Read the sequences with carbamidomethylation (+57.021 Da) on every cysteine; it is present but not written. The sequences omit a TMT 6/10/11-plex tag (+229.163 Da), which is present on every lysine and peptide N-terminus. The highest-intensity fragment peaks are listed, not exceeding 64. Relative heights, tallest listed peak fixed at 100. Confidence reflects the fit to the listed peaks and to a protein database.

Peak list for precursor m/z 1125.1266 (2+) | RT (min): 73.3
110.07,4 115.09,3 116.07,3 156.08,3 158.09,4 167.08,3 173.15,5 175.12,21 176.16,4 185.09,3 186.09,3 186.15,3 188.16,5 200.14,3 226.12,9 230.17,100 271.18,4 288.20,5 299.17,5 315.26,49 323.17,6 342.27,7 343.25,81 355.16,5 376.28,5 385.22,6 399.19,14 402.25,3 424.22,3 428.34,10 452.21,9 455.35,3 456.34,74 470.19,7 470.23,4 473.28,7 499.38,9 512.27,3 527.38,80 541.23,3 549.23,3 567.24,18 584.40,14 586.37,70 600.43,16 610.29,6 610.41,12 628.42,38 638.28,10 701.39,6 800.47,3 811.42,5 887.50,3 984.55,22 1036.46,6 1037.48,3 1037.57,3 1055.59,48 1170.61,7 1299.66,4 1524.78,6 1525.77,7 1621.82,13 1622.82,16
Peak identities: y1 (175.12), y2 (288.20), y3 (402.25), y4 (473.28), y5 (586.37), y6 (701.39), y7 (800.47), y8 (887.50), y9 (984.55), y10 (1055.59), y11 (1170.61), y12 (1299.66), y14 (1524.78), y15 (1621.82), y15++ (811.42), b1 (343.25), b2 (456.34), b3 (527.38), b4 (628.42), y1-NH3 (158.09), y2-NH3 (271.18), y3-NH3 (385.22), y10-H2O (1037.57), b4-H2O (610.41), a1 (315.26), a2 (428.34), a3 (499.38), a4 (600.43), int PS-H2O (167.08), int PS (185.09), int AN (186.09), int PQ (226.12), int IAN (299.17), int PPQ (323.17), int PQE (355.16), int PSVD (399.19), int TPPQ (424.22), int PPQE (452.21), int PQED (470.19), int PSVDI (512.27), int PQEDA (541.23), int PPQED (567.24), int PPQEDA (638.28), tag ion (230.17), y14 iso1 (1525.77), y15 iso1 (1622.82)
Best match: ILATPPQEDAPSVDIANIR
Conf.: 99%
Next best: none found
Chemical formula: C96[13C]4H166N25[15N]O32
Calculated mass: 2248.2266 Da
Backbone bonds with an ion: 17 of 18
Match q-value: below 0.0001
Neutral mass: 2248.239 Da
Order not fixed by the main ion series: P6-Q7

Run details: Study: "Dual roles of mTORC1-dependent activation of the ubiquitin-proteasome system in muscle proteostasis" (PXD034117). The analysed material came from Mus musculus. The protease here was trypsin. Analysis was carried out on Q Exactive HF.